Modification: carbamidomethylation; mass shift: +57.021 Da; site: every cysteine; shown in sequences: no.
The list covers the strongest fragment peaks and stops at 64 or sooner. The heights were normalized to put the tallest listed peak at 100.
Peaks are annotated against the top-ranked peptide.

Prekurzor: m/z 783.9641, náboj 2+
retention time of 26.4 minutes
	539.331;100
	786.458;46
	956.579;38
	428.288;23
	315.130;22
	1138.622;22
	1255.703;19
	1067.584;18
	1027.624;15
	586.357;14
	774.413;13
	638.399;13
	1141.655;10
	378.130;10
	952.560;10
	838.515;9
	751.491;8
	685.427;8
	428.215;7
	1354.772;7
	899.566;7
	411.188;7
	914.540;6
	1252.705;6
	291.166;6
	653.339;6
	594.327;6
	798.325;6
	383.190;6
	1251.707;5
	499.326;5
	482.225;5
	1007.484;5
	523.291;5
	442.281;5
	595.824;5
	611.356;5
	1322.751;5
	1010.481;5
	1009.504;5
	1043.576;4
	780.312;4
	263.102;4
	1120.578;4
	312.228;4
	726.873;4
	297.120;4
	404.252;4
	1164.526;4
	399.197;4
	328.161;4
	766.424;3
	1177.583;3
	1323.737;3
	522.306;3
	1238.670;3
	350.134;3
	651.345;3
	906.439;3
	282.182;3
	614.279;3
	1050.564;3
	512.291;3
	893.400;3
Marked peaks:
internal APL 282.182
b3 312.228
internal VNN 328.161
internal VNNA 399.197
y4 428.288
y5 499.326
b5-H2O 522.306
b5-NH3 523.291
y6 586.357
b6-NH3 594.327
b6 611.356
b7-NH3 651.345
y7 685.427
y9 899.566
y10 956.579
y11 1027.624
y12 1141.655
y13-NH3 1238.670
y13 1255.703
y14 1354.772
What it could be:
- VLVNNAGITVSAPLAK [99%]
Modified residues: none | Monoisotopic mass: 1565.9141 Da | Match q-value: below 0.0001 | Organism: Myxococcus xanthus | Order not fixed by the main ion series: V1-L2, I8-T9, P13-K16
Looks chimeric with: DFDFEKPGLDISGK, 2+, precursor 784.38. Ions: b2 263.102, y3 291.166, b3 378.130, y4 404.252, y10 1043.576, b10 1164.526

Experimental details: Species: Myxococcus xanthus DK 1622. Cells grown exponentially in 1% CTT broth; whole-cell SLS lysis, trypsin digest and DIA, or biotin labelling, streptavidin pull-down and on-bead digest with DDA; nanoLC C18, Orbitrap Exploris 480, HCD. Experimental condition: strain: DK1622 background; material: cells. Digestion was done with trypsin. Measured on Orbitrap Exploris 480 (HCD).